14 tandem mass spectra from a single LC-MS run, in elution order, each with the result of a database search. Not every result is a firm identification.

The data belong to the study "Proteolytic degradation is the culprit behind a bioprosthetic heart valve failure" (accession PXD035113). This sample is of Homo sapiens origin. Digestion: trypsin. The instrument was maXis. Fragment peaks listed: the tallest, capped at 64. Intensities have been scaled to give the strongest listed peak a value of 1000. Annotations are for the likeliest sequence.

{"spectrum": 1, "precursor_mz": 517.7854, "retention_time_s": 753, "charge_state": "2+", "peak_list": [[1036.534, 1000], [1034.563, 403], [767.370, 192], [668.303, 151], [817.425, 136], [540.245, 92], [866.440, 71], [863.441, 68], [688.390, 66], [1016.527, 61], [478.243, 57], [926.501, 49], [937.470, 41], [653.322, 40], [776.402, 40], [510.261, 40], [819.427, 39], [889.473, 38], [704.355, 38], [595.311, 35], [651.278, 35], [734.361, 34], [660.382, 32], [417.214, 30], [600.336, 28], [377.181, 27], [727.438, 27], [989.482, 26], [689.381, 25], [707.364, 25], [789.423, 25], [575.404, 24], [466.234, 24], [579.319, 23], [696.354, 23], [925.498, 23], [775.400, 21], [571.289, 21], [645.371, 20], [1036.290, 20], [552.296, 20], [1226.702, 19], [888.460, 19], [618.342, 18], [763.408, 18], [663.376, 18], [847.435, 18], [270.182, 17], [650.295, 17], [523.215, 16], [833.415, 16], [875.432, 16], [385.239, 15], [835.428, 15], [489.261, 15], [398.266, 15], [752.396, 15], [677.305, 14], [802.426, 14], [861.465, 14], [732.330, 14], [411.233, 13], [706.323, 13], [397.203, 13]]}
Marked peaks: 727.44: y7, 478.24: b5, 817.43: b8, 888.46: b9, 1034.56: prec
Sequence: HT(-h2o)SLGPLEAK 20%; alternatively HTS(-h2o)LGPLEAK 15%
The site of the modification is ambiguous.
Measured neutral mass: 1033.556 Da

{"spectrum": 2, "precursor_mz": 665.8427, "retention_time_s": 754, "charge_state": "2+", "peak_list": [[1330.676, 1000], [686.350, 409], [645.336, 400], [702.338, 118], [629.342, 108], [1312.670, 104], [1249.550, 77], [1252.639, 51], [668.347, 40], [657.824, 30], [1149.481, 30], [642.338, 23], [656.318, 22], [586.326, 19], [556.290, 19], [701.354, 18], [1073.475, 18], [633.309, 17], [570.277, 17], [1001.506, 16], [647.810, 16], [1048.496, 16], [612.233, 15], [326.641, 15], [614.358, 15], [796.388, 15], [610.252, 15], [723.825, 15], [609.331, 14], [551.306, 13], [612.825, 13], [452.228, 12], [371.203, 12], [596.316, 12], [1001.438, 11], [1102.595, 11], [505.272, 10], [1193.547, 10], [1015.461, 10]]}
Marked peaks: no assignments
Sequence: no peptide assigned
Measured neutral mass: 1329.671 Da

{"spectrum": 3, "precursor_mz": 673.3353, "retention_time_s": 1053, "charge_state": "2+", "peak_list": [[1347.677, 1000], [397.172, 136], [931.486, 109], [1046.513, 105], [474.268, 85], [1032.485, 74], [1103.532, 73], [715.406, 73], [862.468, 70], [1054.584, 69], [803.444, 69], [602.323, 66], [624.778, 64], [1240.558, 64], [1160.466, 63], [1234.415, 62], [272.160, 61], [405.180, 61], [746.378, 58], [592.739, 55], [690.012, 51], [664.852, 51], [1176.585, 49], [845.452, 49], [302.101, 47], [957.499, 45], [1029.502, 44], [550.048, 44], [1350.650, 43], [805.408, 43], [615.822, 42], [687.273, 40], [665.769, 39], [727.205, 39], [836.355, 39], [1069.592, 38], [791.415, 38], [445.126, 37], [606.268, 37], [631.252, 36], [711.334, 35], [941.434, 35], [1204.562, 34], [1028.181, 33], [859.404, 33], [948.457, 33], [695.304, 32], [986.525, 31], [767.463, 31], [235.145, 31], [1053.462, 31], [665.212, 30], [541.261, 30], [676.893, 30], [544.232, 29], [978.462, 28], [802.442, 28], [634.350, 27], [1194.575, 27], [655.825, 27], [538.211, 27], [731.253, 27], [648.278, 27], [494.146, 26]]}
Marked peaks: 474.27: y4, 602.32: y5, 715.41: y6, 802.44: y7, 931.49: y8, 1046.51: y9, 544.23: b4, 631.25: b5, 1029.50: y9-17, 397.17: b3-18, 272.16: a2
Sequence: (cam)-ELDESLQVAER 40%; alternatively ELD(cam)ESLQVAER 15%; alternatively E(cam)LDESLQVAER 15%
The site of the modification is ambiguous.
Measured neutral mass: 1344.656 Da

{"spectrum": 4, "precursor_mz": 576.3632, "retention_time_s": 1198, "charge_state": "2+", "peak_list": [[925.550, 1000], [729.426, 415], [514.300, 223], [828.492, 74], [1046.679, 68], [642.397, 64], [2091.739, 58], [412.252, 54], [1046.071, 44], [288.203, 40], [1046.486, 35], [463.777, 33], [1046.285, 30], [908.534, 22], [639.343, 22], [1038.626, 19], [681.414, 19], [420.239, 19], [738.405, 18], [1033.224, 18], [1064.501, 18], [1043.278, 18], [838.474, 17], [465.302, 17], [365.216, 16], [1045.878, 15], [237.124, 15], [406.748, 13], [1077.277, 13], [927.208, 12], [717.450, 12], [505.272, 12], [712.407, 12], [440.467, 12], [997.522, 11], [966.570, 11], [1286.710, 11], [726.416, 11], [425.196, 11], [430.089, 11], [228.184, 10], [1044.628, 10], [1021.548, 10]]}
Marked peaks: 288.20: y2, 514.30: y4, 642.40: y5, 729.43: y6, 365.22: y6^2+, 828.49: y7, 925.55: y8, 1038.63: y9, 712.41: y6-17, 908.53: y8-17
Sequence: LLPVSKPEIR 99%
Calculated mass: 1150.7074 Da | Intensity explained: 73% | Measured neutral mass: 1150.712 Da

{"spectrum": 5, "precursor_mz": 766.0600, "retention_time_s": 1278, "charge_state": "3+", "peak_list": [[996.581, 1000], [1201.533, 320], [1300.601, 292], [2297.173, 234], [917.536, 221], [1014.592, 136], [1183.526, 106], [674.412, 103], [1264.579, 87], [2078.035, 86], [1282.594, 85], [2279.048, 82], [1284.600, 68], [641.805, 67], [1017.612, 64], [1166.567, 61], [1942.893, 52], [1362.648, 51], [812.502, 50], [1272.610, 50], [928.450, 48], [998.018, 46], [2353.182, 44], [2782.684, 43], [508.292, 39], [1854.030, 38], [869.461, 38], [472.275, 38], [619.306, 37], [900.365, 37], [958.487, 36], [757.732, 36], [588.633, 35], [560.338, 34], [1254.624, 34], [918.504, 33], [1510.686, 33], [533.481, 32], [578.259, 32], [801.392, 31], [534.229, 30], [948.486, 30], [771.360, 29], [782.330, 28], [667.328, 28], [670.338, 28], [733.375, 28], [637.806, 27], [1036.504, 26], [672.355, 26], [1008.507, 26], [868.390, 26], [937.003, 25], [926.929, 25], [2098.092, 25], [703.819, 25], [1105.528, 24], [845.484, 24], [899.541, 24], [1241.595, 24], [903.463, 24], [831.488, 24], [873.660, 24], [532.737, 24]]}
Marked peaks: 674.41: y6, 917.54: y9, 1014.59: y10, 948.49: y19^2+, 998.02: y20^2+, 472.28: b5, 1183.53: b12, 1282.59: b13, 641.81: b13^2+, 926.93: b19^2+, 812.50: y8-18, 899.54: y9-18, 996.58: y10-18, 2078.04: y21-18, 1264.58: b13-18
Sequence: VTTVASHT(-h2o)SDSDVPSGVTEVVVK 10%; alternatively VTTVAS(-h2o)HTSDSDVPSGVTEVVVK 5%; alternatively VTTVASHTS(-h2o)DSDVPSGVTEVVVK 5%; alternatively VTTVASHTSDS(-h2o)DVPSGVTEVVVK 5%
The site of the modification is ambiguous.
Measured neutral mass: 2295.158 Da

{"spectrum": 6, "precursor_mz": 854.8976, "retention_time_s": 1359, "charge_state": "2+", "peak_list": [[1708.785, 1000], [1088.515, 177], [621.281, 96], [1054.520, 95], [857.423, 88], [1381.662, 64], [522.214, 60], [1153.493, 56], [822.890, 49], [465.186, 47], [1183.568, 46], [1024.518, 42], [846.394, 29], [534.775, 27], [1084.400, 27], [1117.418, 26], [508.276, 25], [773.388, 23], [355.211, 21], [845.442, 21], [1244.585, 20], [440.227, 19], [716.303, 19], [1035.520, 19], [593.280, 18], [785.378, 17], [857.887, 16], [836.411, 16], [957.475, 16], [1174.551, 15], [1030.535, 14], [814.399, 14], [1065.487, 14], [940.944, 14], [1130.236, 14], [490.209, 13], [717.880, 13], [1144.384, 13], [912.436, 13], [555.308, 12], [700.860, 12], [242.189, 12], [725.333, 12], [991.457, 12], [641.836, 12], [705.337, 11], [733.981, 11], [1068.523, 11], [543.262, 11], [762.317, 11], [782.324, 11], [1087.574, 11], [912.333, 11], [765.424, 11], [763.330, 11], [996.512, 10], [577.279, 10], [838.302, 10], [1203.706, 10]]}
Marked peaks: 991.46: y10, 1088.52: y11, 1244.59: y13, 1381.66: y14, 465.19: b3, 522.21: b4, 621.28: b5, 1024.52: y11-64, 593.28: a5, 846.39: prec-17^2+, 1708.79: prec
Sequence: (+26)-DWHGVPGQVDAAM(ox)AGR 30%
Measured neutral mass: 1707.781 Da

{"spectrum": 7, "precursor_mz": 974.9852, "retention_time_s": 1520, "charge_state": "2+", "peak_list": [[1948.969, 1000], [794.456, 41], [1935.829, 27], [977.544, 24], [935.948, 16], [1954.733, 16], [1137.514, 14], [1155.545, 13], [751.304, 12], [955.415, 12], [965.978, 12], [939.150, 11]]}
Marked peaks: 794.46: y7, 955.42: b9, 1155.55: b11, 977.54: y9-17, 751.30: b7-18, 1137.51: b11-18, 965.98: prec-18^2+, 1948.97: prec
Sequence: SDHDNSLSVSIPQPSPLR 60%
Measured neutral mass: 1947.956 Da

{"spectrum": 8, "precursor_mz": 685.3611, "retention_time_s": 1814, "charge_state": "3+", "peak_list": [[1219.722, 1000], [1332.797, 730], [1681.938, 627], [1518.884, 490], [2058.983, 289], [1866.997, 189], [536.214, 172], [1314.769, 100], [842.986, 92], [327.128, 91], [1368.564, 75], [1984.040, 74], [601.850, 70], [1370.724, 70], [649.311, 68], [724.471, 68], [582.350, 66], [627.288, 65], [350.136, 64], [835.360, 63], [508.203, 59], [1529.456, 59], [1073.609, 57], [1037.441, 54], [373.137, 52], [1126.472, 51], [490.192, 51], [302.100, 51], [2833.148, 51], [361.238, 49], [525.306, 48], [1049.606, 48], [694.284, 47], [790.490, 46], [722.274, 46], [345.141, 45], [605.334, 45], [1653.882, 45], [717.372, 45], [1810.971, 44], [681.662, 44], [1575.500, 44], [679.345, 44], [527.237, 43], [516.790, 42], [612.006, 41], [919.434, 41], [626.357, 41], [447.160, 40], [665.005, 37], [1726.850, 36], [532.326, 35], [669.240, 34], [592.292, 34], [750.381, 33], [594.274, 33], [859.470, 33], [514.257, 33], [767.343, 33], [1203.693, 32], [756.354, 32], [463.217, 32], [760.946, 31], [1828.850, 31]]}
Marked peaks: 679.35: prec-18^3+
Sequence: RELGVFWTGSGFAVNTSLL 35%
Measured neutral mass: 2053.061 Da

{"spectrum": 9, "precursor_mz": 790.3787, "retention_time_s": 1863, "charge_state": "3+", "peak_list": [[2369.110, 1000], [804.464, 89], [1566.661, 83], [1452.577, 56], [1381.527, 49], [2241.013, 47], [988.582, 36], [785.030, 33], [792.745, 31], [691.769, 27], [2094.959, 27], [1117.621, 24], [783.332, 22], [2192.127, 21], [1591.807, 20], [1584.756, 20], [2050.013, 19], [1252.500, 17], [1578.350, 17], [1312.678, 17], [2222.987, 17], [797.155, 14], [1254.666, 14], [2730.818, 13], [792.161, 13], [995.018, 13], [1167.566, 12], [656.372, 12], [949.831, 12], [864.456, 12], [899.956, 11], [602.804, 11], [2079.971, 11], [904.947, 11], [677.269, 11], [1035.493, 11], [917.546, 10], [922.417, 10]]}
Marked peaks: 804.46: y7, 917.55: y8, 988.58: y9, 1117.62: y10, 1254.67: y11, 2241.01: y20, 1252.50: b11, 1381.53: b12, 1452.58: b13, 783.33: b14^2+, 2094.96: b19, 2222.99: b20, 2369.11: prec
Sequence: KGDTFSC(cam)M(diox)VGHEALPLAFTQK 35%
Measured neutral mass: 2368.114 Da

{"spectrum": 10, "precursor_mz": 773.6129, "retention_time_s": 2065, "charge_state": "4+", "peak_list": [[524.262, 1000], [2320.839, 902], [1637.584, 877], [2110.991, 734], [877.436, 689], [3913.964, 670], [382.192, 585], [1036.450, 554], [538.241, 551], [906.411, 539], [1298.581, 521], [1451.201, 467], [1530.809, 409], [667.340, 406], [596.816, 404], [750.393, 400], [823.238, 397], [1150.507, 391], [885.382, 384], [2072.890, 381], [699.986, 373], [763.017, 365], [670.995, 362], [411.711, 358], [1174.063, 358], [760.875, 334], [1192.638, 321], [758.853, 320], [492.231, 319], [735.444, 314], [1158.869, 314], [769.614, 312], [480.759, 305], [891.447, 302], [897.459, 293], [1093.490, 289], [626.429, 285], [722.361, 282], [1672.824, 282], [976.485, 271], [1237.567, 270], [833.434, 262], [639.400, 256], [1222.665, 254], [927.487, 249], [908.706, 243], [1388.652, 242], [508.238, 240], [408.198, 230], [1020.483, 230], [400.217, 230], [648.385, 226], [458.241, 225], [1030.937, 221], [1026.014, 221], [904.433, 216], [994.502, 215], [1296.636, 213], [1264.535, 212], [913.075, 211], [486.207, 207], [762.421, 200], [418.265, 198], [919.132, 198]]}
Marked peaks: 524.26: y3, 906.41: y7, 1388.65: y11, 758.85: y13^2+, 1451.20: y26^2+, 538.24: b5, 750.39: b7, 1036.45: y8-17
Sequence: CSPHLVLSALTSDNHGATYAFSGTHYWR 85%
Calculated mass: 3090.4406 Da | Intensity explained: 18% | Measured neutral mass: 3090.422 Da

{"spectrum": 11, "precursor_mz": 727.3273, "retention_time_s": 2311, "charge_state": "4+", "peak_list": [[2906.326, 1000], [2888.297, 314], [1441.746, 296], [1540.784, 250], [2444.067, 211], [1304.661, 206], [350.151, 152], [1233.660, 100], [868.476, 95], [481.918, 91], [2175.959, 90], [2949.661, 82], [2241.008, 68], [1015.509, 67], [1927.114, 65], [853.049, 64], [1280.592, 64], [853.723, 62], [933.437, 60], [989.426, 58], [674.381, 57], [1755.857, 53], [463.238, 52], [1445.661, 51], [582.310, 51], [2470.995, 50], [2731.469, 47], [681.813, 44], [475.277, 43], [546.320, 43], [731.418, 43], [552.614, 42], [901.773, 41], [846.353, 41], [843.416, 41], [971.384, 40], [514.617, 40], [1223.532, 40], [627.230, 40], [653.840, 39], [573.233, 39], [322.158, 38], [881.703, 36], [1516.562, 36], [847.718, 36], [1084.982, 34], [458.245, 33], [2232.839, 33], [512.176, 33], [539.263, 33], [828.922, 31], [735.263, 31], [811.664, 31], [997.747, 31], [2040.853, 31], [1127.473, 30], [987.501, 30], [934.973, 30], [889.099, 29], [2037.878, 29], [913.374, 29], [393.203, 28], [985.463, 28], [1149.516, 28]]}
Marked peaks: 546.32: y5, 674.38: y6, 731.42: y7, 868.48: y8, 1233.66: y11, 1304.66: y12, 1441.75: y13, 1540.78: y14, 552.61: y15^3+, 2444.07: y22, 853.05: y23^3+, 350.15: b2, 463.24: b3, 322.16: a2
Sequence: WYLFGM(ox)GNEVDVHAAFFHGQALTNK, carrying a calcium ion in place of two protons (+37.947 Da) at an undetermined site 40%
Measured neutral mass: 2905.280 Da

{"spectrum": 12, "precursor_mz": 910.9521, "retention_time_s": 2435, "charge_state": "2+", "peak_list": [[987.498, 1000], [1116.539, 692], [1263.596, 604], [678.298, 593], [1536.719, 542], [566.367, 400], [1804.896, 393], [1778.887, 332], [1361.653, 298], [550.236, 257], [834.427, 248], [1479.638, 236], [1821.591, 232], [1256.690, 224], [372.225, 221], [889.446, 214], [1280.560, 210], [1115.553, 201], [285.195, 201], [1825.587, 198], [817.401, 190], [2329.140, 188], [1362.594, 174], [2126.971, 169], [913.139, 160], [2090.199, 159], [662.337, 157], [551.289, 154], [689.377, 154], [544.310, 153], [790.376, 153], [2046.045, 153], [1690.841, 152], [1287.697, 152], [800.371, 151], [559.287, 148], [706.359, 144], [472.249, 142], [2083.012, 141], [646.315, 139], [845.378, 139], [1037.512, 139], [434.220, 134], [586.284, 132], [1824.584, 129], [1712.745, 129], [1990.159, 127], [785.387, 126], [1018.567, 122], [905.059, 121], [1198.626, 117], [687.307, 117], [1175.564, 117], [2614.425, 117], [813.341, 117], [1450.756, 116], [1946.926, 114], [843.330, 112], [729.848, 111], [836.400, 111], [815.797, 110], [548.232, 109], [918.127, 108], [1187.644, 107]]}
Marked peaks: 434.22: y3, 678.30: y5, 987.50: y8, 1116.54: y9, 1263.60: y10, 1536.72: y12, 285.20: b2, 372.23: b3, 834.43: b6, 817.40: b6-17, 550.24: internal SWFE
Sequence: LK(carb)SWFEPLVEDMQR 80%; alternatively (carb)-LKSWFEPLVEDMQR 5%
The site of the modification is ambiguous.
Measured neutral mass: 1819.890 Da

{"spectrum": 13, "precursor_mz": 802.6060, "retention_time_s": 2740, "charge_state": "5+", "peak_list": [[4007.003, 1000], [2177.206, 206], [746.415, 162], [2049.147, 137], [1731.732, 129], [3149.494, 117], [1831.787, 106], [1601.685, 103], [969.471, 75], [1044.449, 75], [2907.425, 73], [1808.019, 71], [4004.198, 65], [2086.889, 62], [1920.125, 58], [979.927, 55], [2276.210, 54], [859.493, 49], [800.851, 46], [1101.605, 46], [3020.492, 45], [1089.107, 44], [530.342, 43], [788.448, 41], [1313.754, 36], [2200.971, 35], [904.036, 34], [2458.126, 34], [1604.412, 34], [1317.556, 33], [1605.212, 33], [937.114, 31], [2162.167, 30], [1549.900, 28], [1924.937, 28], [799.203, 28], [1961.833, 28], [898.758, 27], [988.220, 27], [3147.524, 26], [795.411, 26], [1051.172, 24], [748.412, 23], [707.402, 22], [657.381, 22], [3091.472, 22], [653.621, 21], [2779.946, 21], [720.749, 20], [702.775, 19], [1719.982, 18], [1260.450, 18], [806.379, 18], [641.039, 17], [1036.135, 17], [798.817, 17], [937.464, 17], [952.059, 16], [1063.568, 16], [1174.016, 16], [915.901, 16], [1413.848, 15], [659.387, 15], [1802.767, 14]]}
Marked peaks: 530.34: y4, 659.39: y5, 746.42: y6, 859.49: y7, 1101.61: y9, 1313.75: y11, 657.38: y11^2+, 1549.90: y13, 1719.98: y15, 1920.13: y17, 2049.15: y18, 2177.21: y19, 1089.11: y19^2+, 1174.02: b21^2+, 937.11: b25^3+, 799.20: prec-17^5+
Sequence: RPEVCERSCEELGNMVQELSGLHVLVNQLSENLKR 90%
Calculated mass: 4007.9979 Da | Intensity explained: 25% | Measured neutral mass: 4007.994 Da

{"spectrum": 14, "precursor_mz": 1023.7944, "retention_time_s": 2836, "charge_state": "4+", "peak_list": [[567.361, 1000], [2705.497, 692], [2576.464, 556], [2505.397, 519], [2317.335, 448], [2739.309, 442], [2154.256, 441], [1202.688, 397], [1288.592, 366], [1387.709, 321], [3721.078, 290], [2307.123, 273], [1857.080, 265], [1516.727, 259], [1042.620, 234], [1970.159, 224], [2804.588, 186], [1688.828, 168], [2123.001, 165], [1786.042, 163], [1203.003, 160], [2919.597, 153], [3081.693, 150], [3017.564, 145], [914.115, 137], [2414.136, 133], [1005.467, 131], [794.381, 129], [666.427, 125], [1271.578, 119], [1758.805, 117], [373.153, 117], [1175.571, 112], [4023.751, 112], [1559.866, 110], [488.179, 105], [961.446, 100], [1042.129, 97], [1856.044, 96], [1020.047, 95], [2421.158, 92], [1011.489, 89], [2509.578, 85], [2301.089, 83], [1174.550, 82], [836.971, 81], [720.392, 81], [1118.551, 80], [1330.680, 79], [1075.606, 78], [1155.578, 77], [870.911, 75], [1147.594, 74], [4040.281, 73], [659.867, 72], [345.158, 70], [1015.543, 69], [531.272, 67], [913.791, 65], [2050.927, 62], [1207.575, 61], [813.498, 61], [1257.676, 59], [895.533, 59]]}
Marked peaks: 567.36: y5, 666.43: y6, 813.50: y7, 1075.61: y9, 659.87: y11^2+, 1559.87: y13, 836.97: y14^2+, 1786.04: y15, 1857.08: y16, 1970.16: y17, 1042.13: y18^2+, 2154.26: y19, 2317.34: y20, 1202.69: y21^2+, 2505.40: y22, 2576.46: y23, 2705.50: y24, 2804.59: y25, 3081.69: y27, 373.15: b2, 488.18: b3, 1011.49: b8, 1174.55: b9, 1288.59: b10, 1516.73: b12, 794.38: b13^2+, 1005.47: b17^2+, 2123.00: b18, 1118.55: b19^2+, 2307.12: b20, 1387.71: b24^2+, 3017.56: b26, 1271.58: b10-17, 1758.81: b15-17, 961.45: b16-17^2+, 345.16: a2
Sequence: WE(cam)DPGKQLYNVEATSYALLALLQLKDFDFVPPVVR 50%; alternatively (cam)-WEDPGKQLYNVEATSYALLALLQLKDFDFVPPVVR 15%
The site of the modification is ambiguous.
Measured neutral mass: 4091.148 Da